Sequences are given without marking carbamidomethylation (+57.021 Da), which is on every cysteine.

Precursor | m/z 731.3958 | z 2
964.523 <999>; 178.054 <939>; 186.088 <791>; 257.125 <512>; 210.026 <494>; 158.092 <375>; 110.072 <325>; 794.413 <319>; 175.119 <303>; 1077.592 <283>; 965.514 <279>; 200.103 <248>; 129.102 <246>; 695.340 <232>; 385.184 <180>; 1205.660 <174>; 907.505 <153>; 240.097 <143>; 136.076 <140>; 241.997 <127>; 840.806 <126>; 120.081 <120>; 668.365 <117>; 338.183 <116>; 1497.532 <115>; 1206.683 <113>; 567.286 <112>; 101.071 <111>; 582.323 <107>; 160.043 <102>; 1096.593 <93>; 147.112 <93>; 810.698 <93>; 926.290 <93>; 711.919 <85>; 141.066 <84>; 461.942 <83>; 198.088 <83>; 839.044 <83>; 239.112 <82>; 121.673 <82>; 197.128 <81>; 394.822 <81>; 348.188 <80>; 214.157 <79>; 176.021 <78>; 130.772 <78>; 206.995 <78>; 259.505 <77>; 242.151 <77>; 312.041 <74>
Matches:
  NAAQLGLVQQTYR | confident, 99%
Modified residues: none | Elemental formula: C63H104N20O20 | Monoisotopic mass: 1460.7736 Da | Mass error: +2.4 ppm | Matched intensity: 55% | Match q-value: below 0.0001 | Protein: CCHC-type domain-containing protein (LtaPh_3328900, A0A640KSM6) | Position in protein: 215-227 | Measured neutral mass: 1460.777 Da | Stretches of unproven order: N1-A2, Q10-T11
Assignments: 101.071: imm Q, 136.076: imm Y, 158.092: a2, 175.119: y1, 186.088: b2, 200.103: int(AQ), 214.157: int(QL-28), 239.112: b3-18, 240.097: b3-17, 242.151: int(QL), 257.125: b3, 338.183: y2, 385.184: b4, 567.286: y4, 668.365: b7, 695.340: y5, 794.413: y6, 907.505: y7, 964.523: y8, 1077.592: y9, 1205.660: y10

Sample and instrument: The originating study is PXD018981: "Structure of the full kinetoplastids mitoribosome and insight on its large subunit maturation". The study's record names Leishmania tarentolae and Trypanosoma cruzi cruzi. Proteins precipitated in cold ammonium acetate/methanol, digested with trypsin, analysed by nanoLC-MS/MS on a Q Exactive Plus with EASY-nanoLC 1000, label-free. For digestion, trypsin was used. The method of fragmentation was HCD.